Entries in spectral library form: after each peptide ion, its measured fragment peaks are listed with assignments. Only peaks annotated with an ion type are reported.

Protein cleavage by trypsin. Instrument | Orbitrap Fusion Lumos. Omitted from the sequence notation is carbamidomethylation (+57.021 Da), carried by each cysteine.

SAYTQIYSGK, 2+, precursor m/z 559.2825
• 129.102 = 24 [y1-H2O]
• 130.086 = 8 [y1-NH3]
• 131.082 = 37 [a2]
• 136.076 = 100 [immonium Y]
• 147.113 = 17 [y1]
• 159.076 = 19 [b2]
• 204.135 = 8 [y2]
• 230.113 = 9 [int(TQ)]
• 237.124 = 7 [int(YT-CO)]
• 247.109 = 6 [int(YT-H2O)]
• 265.119 = 13 [int(YT)]
• 291.167 = 23 [y3]
• 393.180 = 6 [int(YTQ)]
• 454.230 = 28 [y4]
• 471.241 = 10 [y8-H2O++]
• 567.314 = 18 [y5]
• 678.342 = 9 [y6-NH3]
• 695.373 = 23 [y6]
• 796.422 = 50 [y7]
• 959.485 = 28 [y8]
Confidence in the match: 99%